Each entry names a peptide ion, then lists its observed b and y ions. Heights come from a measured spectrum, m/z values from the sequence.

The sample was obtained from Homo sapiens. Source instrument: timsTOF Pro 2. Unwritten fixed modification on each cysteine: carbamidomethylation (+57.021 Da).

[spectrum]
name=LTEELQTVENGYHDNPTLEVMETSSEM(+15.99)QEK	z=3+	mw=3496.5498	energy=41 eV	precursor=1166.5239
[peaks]
    404.2140,16 "y3+"
    473.2242,14 "b4+"
    551.2494,16 "y4+"
    608.2470,29 "y10++"
    680.2920,33 "y5+"
    714.3668,17 "b6+"
    767.3240,77 "y6+"
    854.3560,14 "y7+"
    877.8948,29 "y15++"
    955.4037,49 "y8+"
    1027.9869,49 "b18++"
    1084.4463,100 "y9+"
    1092.5082,76 "b19++"
    1142.0424,14 "b20++"
    1207.5626,54 "b21++"
    1215.4868,36 "y10+"
    1272.0840,30 "b22++"
    1292.5443,34 "y22++"
    1314.5552,17 "y11+"
    1322.6078,86 "b23++"
    1409.6398,83 "b25++"
    1443.5978,16 "y12+"
    1456.6317,69 "y25++"
    1547.6788,37 "b27++"
    1556.6819,19 "y13+"

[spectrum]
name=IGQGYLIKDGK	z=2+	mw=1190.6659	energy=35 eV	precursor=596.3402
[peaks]
    204.1343,10 "y2+"
    299.1714,16 "b3+"
    319.1612,83 "y3+"
    356.1928,26 "b4+"
    447.2562,100 "y4+"
    519.2562,32 "b5+"
    560.3402,98 "y5+"
    632.3402,9 "b6+"
    673.4243,59 "y6+"
    745.4243,4 "b7+"
    836.4876,23 "y7+"
    873.5193,1 "b8+"
    893.5091,60 "y8+"
    988.5462,11 "b9+"
    1021.5677,12 "y9+"
    1045.5676,4 "b10+"
    1078.5891,48 "y10+"

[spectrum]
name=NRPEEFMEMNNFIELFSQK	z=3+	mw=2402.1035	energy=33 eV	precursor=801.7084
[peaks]
    275.1714,42 "y2+"
    362.2034,73 "y3+"
    509.2718,62 "y4+"
    517.2240,80 "b8++"
    582.7443,62 "b9++"
    622.3559,47 "y5+"
    626.2892,58 "b5+"
    639.7657,53 "b10++"
    685.8423,85 "y11++"
    696.7872,42 "b11++"
    751.3985,15 "y6+"
    770.3214,58 "b12++"
    773.3577,73 "b6+"
    826.8634,65 "b13++"
    864.4825,44 "y7+"
    891.3847,61 "b14++"
    904.3982,15 "b7+"
    953.9393,100 "y15++"
    1011.5510,35 "y8+"
    1021.4609,73 "b16++"
    1033.4408,36 "b8+"
    1125.5939,41 "y9+"
    1164.4812,17 "b9+"
    1239.6368,15 "y10+"
    1392.5671,17 "b11+"
    1499.7198,52 "y12+"

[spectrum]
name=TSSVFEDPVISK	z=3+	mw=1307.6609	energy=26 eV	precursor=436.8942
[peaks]
    234.1448,100 "y2+"
    347.2289,80 "y3+"
    446.2973,80 "y4+"
    467.7477,71 "y8++"
    604.3139,79 "y11++"
    934.4880,13 "y8+"
    962.4465,45 "b9+"

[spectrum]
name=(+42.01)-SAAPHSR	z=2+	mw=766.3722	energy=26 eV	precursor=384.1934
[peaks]
    175.1190,32 "y1+"
    262.1510,37 "y2+"
    399.2099,100 "y3+"
    506.2358,34 "b5+"
    593.2678,15 "b6+"
    638.3369,16 "y6+"